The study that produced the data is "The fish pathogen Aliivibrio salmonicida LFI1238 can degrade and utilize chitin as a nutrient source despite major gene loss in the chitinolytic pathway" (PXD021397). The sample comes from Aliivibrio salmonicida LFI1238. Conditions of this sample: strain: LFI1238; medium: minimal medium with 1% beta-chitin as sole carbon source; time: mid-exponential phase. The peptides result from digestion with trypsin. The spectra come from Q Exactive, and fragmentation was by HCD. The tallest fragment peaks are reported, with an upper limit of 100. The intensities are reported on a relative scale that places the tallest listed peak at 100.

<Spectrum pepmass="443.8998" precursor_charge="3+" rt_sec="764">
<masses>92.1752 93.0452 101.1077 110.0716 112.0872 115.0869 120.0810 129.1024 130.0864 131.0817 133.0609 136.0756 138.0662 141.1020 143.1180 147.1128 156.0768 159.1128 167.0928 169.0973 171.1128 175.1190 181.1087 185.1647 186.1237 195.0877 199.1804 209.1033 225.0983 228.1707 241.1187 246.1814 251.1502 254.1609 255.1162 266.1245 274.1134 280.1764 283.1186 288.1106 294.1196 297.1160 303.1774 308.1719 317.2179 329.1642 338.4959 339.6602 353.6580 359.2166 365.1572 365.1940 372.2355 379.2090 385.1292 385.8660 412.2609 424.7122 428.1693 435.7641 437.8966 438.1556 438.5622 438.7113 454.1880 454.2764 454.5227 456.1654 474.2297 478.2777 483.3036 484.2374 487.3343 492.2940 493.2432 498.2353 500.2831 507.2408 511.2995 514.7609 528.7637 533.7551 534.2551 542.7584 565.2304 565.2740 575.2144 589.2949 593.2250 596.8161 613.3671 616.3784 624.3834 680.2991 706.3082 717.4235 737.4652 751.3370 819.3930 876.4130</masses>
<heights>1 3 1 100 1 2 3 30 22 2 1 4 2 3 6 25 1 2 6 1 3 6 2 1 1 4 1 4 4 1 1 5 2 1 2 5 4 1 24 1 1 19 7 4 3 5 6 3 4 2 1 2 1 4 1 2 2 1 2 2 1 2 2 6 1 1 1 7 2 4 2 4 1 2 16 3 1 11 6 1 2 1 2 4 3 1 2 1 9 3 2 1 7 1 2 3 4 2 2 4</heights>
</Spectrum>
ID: HSC[+57.0215]AHLLGHAVK
Certainty: secure
Mods: carbamidomethylation on C3; Chemical formula: C57H92N20O15S; Precursor error: +0.3 ppm; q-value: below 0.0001; Species: Aliivibrio salmonicida; Order not shown by the fragments: none
Ion assignments: 147.1128 = y1, 246.1814 = y2, 317.2179 = y3, 159.1128 = y3^2, 454.2764 = y4, 511.2995 = y5, 624.3834 = y6, 737.4652 = y7, 596.8161 = y11^2, 225.0983 = b2, 385.1292 = b3, 456.1654 = b4, 593.2250 = b5, 297.1160 = b5^2, 706.3082 = b6, 353.6580 = b6^2, 819.3930 = b7, 876.4130 = b8, 438.7113 = b8^2, 507.2408 = b9^2, 542.7584 = b10^2, 129.1024 = y1-H2O, 130.0864 = y1-NH3, 228.1707 = y2-H2O, 438.1556 = b4-H2O, 575.2144 = b5-H2O, 288.1106 = b5-H2O^2, 498.2353 = b9-H2O^2, 533.7551 = b10-H2O^2, 428.1693 = a4, 565.2304 = a5, 437.8966 = p-H2O^3, 143.1180 = int. LG-CO, 167.0928 = int. GH-CO, 171.1128 = int. LG, 181.1087 = int. AH-CO, 195.0877 = int. GH, 209.1033 = int. AH, 251.1502 = int. HL, 266.1245 = int. GHA, 308.1719 = int. LGH, 365.1940 = int. GHAV, 379.2090 = int. LGHA, 101.1077 = immonium K, 110.0716 = immonium H, 534.2551 = b10-H2O^2 M+1